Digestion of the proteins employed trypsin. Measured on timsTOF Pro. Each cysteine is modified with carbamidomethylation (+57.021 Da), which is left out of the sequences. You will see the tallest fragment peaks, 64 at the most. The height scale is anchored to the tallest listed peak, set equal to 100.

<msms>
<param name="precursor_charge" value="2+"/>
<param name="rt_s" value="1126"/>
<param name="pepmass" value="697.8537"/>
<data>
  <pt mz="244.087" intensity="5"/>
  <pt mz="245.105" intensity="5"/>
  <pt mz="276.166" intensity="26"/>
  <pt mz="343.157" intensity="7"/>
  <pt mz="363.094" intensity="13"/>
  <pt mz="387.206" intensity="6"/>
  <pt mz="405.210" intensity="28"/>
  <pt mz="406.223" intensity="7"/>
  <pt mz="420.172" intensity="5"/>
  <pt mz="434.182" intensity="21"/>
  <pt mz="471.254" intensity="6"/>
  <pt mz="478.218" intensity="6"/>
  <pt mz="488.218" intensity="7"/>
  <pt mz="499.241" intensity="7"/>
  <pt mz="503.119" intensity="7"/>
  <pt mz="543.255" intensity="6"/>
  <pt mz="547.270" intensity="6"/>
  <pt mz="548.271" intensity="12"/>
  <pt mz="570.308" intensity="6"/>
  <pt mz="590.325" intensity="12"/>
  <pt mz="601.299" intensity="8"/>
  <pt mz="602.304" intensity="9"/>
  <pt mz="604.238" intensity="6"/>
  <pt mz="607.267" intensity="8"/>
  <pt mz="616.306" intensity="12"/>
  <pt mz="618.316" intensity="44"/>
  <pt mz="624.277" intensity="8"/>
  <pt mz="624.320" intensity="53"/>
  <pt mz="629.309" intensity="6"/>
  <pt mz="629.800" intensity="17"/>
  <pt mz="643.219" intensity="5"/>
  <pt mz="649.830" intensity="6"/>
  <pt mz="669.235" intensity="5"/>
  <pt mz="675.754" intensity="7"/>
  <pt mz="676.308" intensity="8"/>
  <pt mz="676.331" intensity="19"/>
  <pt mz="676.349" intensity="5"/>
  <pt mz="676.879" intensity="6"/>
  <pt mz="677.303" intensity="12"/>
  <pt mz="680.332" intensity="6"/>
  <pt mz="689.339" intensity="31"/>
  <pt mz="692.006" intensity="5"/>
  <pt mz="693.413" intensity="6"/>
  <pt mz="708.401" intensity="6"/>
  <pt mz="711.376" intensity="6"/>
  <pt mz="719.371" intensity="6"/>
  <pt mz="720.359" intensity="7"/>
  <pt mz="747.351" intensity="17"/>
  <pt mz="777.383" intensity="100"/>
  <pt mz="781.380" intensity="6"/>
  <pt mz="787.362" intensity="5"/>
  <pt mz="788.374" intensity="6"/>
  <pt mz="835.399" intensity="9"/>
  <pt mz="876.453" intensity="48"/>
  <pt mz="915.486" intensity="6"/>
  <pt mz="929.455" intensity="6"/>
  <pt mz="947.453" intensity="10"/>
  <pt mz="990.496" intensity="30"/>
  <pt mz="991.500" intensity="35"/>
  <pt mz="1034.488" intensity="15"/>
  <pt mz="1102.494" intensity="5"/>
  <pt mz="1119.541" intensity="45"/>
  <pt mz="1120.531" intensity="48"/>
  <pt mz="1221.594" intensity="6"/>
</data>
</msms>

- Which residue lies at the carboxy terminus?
  R (arginine).

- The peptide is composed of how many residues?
  Residues: 11.

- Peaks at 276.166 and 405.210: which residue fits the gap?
  Difference 129.044, in line with glutamate (E) (residue mass 129.043).

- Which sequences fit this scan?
  FKENVTMEQLR, 0.99

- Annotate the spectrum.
  276.166: b2
343.157: int(ENV)
387.206: b3-H2O
405.210: b3
471.254: int(KENV)
590.325: a5
601.299: b5-NH3
618.316: b5
624.320: y10++
676.349: y5
689.339: prec-NH3++
719.371: b6
777.383: y6
876.453: y7
990.496: y8
991.500: y8 isotope
1102.494: y9-NH3
1119.541: y9
Further peaks fit a co-eluting peptide: SCDSSLAELGDDK, charge 2, m/z 698.79; its peaks: b3 363.094, y4 434.182, y5 547.270, y6 676.308, y7 747.351, y10 1034.488